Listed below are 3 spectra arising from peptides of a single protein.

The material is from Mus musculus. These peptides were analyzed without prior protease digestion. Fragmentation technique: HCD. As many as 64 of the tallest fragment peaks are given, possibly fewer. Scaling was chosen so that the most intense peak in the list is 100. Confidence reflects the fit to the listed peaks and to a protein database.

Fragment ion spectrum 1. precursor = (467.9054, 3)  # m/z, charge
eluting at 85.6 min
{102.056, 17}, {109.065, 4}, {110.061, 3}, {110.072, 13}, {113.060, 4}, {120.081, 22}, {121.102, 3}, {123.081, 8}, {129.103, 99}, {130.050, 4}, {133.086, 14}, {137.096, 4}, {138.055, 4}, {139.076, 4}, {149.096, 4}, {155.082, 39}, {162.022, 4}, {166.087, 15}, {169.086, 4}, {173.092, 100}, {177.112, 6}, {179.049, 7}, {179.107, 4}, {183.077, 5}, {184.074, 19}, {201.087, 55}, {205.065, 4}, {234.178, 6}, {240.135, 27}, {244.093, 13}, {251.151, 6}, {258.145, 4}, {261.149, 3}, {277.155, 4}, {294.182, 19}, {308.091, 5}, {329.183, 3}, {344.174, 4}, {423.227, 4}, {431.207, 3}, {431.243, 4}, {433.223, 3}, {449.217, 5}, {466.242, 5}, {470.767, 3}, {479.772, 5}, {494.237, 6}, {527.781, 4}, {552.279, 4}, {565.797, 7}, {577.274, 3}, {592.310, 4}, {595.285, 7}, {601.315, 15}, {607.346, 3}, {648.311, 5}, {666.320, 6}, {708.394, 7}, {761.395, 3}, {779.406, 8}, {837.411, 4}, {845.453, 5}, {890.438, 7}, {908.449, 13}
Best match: AEAGDLHTALEKF
Confidence in the match: almost certain
Close rivals: none found
Peak assignments:
mz,ion
166.087,y1
294.182,y2
423.227,y3
607.346,y5
708.394,y6
845.453,y7
479.772,y8²⁺
565.797,y10²⁺
601.315,y11²⁺
201.087,b2
277.155,y2-NH3
470.767,y8-H2O²⁺
592.310,y11-H2O²⁺
183.077,b2-H2O
173.092,a2
240.135,int. EK-H2O
244.093,int. AGD
251.151,int. LH
258.145,int. EK
102.056,Imm-E
110.072,Imm-H
120.081,Imm-F

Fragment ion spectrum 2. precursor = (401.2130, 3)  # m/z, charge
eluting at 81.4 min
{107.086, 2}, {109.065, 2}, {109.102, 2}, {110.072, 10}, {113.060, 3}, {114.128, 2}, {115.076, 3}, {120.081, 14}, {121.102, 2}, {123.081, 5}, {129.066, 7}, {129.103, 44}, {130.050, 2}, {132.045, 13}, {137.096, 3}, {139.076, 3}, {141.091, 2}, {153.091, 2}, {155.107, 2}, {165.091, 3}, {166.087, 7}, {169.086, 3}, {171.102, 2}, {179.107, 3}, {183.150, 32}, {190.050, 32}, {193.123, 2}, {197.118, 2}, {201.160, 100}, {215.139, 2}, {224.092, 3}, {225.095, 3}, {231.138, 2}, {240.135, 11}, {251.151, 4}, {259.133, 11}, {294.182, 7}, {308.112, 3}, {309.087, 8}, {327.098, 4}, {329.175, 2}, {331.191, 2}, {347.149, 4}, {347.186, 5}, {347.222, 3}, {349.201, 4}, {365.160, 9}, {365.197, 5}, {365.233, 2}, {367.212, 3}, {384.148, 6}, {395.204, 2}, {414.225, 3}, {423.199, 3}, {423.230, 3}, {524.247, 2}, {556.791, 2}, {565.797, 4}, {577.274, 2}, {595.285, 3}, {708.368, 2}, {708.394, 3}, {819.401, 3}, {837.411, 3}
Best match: AGDLHTALEKF
Confidence in the match: almost certain
Close rivals: none found
Peak assignments:
mz,ion
166.087,y1
294.182,y2
708.394,y6
565.797,y10²⁺
129.066,b2
595.285,b6
414.225,y7-H2O²⁺
556.791,y10-H2O²⁺
577.274,b6-H2O
110.072,Imm-H
120.081,Imm-F

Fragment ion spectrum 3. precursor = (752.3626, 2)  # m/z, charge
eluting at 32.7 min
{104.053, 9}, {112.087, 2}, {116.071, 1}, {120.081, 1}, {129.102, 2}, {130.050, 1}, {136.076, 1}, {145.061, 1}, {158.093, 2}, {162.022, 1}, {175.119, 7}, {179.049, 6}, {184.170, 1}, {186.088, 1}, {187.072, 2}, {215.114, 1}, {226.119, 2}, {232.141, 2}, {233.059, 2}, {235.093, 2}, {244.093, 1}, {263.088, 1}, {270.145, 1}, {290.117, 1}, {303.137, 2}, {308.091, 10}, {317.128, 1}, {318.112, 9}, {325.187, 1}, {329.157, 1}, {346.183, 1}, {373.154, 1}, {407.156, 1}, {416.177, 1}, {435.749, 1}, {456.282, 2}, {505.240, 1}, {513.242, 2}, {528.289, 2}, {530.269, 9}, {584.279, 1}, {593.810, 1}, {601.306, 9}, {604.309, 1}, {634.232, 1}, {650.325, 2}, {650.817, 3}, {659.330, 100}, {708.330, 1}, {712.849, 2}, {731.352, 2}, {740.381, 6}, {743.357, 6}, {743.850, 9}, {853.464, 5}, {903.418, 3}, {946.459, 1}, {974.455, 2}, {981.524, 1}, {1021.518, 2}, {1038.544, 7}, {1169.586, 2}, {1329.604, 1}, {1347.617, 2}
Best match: ADMMGQLRAPSNGR
Confidence in the match: almost certain
Close rivals: none found
Peak assignments:
mz,ion
175.119,y1
232.141,y2
346.183,y3
530.269,y5
601.306,y6
435.749,y8²⁺
528.289,y10²⁺
593.810,y11²⁺
659.330,y12²⁺
187.072,b2
318.112,b3
634.232,b6
903.418,b8
974.455,b9
1329.604,b13
158.093,y1-NH3
215.114,y2-NH3
329.157,y3-NH3
513.242,y5-NH3
584.279,y6-NH3
740.381,y7-NH3
853.464,y8-NH3
981.524,y9-NH3
1038.544,y10-NH3
1169.586,y11-NH3
650.325,y12-H2O²⁺
650.817,y12-NH3²⁺
708.330,y13-NH3²⁺
290.117,a3
946.459,a9
743.357,precursor-H2O²⁺
743.850,precursor-NH3²⁺
186.088,int. GQ
235.093,int. MM-CO
263.088,int. MM
317.128,int. MGQ
104.053,Imm-M
112.087,Imm-R-NH3

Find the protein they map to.
Tetratricopeptide repeat protein 36 (Ttc36, Q8VBW8).

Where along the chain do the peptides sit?
AEAGDLHTALEKF (59-71), AGDLHTALEKF (61-71), ADMMGQLRAPSNGR (173-186).

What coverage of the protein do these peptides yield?
The covered part amounts to 27 of 186 residues (15%).